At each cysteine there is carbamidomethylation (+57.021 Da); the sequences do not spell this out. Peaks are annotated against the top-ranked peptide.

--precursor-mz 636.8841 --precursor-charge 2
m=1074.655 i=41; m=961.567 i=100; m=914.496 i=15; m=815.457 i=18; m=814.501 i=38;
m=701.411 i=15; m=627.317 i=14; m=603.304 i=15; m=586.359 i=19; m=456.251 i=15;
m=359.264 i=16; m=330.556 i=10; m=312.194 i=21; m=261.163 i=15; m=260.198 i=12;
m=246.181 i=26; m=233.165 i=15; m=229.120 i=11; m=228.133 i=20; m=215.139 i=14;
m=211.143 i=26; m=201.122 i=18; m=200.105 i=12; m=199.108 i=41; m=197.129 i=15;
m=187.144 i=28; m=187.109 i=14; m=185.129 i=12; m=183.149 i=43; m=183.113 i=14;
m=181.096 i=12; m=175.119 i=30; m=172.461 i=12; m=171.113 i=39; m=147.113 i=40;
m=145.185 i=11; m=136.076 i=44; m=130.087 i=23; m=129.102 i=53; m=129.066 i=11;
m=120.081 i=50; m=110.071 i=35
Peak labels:
m/z 961.567: y8
m/z 129.102: y1-18
m/z 120.081: imm. F
m/z 183.149: internal PI-28
m/z 1074.655: y9
m/z 199.108: b2
m/z 147.113: y1
m/z 171.113: a2
m/z 814.501: y7
m/z 211.143: internal PI
m/z 246.181: y2
m/z 130.087: y1-17
m/z 312.194: b3
m/z 228.133: internal LN
m/z 586.359: y10^2
m/z 201.122: internal EV-28
m/z 359.264: y3
m/z 701.411: y6
m/z 914.496: b8
m/z 181.096: b2-18
m/z 229.120: internal EV
Best hit: TPIFLNEVLVK [0.99]
Molecular formula: C61H101N13O16 | Calculated monoisotopic mass: 1271.7489 Da | Error: +3.7 ppm | Bonds covered: 8 of 10 | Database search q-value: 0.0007 | Precursor neutral mass: 1271.754 Da

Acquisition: The study's record names Homo sapiens and Mus musculus. Recorded for this sample: strain: C57BL/6; material: cerebellum; genotype: Sacs knockout; extract: whole tissue lysate (8 M urea); method: Orbitrap Exploris 480. Enzyme: trypsin. The fragments were produced by HCD.